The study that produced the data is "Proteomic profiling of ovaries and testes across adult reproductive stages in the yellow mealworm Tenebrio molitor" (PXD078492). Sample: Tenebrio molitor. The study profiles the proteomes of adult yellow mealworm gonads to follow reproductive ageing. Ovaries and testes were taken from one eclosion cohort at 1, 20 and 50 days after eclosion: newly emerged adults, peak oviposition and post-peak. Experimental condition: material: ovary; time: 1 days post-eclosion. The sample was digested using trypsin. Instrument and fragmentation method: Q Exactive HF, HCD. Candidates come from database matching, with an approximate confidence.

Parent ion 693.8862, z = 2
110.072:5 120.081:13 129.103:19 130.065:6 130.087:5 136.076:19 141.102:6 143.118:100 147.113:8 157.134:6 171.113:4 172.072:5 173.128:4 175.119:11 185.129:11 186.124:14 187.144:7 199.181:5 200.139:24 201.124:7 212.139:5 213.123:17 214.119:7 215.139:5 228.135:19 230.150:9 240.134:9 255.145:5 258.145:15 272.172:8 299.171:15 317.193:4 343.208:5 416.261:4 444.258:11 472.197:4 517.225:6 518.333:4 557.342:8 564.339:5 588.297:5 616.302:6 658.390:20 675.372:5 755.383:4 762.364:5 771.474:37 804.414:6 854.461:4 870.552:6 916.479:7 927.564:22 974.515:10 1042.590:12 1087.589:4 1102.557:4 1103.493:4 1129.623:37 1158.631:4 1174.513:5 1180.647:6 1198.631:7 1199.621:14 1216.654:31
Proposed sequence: [+57.0215]-LSSDGVLTITAPR
Reliability: 0.80
Ion assignments:
110.072 5 n/a
120.081 13 n/a
129.103 19 n/a
130.065 6 n/a
130.087 5 n/a
136.076 19 n/a
141.102 6 n/a
143.118 100 a1
147.113 8 n/a
157.134 6 n/a
171.113 4 b1
172.072 5 n/a
173.128 4 n/a
175.119 11 y1
185.129 11 n/a
186.124 14 n/a
187.144 7 internal LT-CO
199.181 5 n/a
200.139 24 n/a
201.124 7 n/a
212.139 5 n/a
213.123 17 n/a
214.119 7 n/a
215.139 5 internal LT
228.135 19 n/a
230.150 9 a2
240.134 9 b2-H2O
255.145 5 y2-NH3
258.145 15 b2
272.172 8 y2
299.171 15 n/a
317.193 4 n/a
343.208 5 y3
416.261 4 n/a
444.258 11 y4
472.197 4 n/a
517.225 6 b5
518.333 4 n/a
557.342 8 y5
564.339 5 n/a
588.297 5 n/a
616.302 6 n/a
658.390 20 y6
675.372 5 n/a
755.383 4 n/a
762.364 5 n/a
771.474 37 y7
804.414 6 n/a
854.461 4 n/a
870.552 6 n/a
916.479 7 n/a
927.564 22 y9
974.515 10 n/a
1042.590 12 y10
1087.589 4 n/a
1102.557 4 n/a
1103.493 4 n/a
1129.623 37 y11
1158.631 4 n/a
1174.513 5 n/a
1180.647 6 n/a
1198.631 7 n/a
1199.621 14 y12-NH3
1216.654 31 y12